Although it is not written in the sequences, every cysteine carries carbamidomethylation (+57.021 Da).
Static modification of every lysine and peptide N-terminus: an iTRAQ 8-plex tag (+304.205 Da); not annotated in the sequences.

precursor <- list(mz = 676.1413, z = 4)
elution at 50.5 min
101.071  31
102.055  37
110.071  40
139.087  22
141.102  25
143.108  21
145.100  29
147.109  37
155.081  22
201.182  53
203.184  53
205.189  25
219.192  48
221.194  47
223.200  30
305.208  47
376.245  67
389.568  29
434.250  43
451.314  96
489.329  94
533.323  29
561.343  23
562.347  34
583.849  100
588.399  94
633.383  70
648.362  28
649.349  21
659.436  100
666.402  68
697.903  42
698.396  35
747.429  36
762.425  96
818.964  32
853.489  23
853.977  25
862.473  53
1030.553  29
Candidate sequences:
#1 EVSNKVEELSQALSQK (high)
Modified residues: only the fixed ones | Theoretical neutral mass: 2700.5426 Da | Precursor error: -2.4 ppm | Bonds covered: 10 of 15 | Order taken from the database: S3-K5, Q11-L13, S14-Q15
Peaks accounted for: 451.314: y1 +K, 666.402: y3 +SQ, 434.250: b1 +E, 533.323: b2 +V, 583.849: b5 2+ +SNK, 633.383: b6 2+ +V, 697.903: b7 2+ +E, 762.425: b8 2+ +E, 818.964: b9 2+ +L, 862.473: b10 2+ +S, 562.347: y2-NH3, 101.071: imm Q, 102.055: imm E, 305.208: intact tag

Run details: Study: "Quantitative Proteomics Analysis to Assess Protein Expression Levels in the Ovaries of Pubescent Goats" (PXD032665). The sample was prepared from Capra hircus. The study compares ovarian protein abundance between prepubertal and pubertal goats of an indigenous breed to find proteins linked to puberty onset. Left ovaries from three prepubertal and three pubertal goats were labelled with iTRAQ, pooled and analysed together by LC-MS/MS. Sample details: strain: Anhui white goat; material: ovary; itraq mix: prepubertal and pubertal ovaries. The protease used was trypsin. Note that the instrument was Q Exactive HF.